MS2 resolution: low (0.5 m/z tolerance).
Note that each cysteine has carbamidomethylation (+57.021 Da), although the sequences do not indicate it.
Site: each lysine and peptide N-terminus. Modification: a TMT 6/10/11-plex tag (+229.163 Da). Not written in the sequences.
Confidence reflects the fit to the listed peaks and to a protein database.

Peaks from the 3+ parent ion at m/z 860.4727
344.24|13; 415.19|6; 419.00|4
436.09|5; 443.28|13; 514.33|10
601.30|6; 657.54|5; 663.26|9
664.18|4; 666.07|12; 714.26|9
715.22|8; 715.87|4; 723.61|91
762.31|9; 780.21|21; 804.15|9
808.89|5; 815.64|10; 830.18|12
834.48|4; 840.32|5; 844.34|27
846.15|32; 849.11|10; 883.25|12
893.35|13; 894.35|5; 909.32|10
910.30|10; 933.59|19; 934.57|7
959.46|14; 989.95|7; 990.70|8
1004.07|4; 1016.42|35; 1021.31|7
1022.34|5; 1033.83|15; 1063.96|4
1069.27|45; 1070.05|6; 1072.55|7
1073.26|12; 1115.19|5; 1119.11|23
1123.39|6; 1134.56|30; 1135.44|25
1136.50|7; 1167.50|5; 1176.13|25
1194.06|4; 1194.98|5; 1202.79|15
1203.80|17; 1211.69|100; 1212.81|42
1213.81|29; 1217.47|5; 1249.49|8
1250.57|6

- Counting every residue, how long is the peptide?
  Its length is 19 residues.

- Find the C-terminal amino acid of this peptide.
  R (arginine).

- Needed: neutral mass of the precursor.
  2578.396 Da, calculated as (m/z − 1.00728) × 3.

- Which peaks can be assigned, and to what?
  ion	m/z
y3 +TCR	436.09
y5 +NI	663.26
y6 +V	762.31
y7 +M	893.35
y8 +Q	1021.31
y9 +L	1134.56
y10 +D	1249.49
y11 2+ +K	804.15
y13 2+ +GT	883.25
y14 2+ +T	933.59
y15 2+ +L	989.95
y16 2+ +S	1033.83
y17 2+ +A	1069.27
b1 +N	344.24
b2 +V	443.28
b3 +A	514.33
b4 +S	601.30
b6 +LT	815.64
b9 2+ +GTK	666.07
b10 2+ +D	723.61
b11 2+ +L	780.21
b12 2+ +Q	844.34
b13 2+ +M	909.32
b14 2+ +V	959.46
b15 2+ +N	1016.42
b16 2+ +I	1072.55
b17 2+ +T	1123.39
a2	415.19
b5 or b10-H2O 2+	714.26
y5 isotope	664.18
y7 isotope	894.35
y8 isotope	1022.34
y9 isotope	1135.44
y10 isotope	1250.57

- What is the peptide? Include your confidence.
  #1 NVASLTGTKDLQMVNITCR 99%

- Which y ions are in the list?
  y3, y5, y6, y7, y8, y9, y10, y11, y13, y14, y15, y16 and y17.

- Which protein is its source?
  Prohibitin-2 (PHB2, P50085), residues 106 to 124.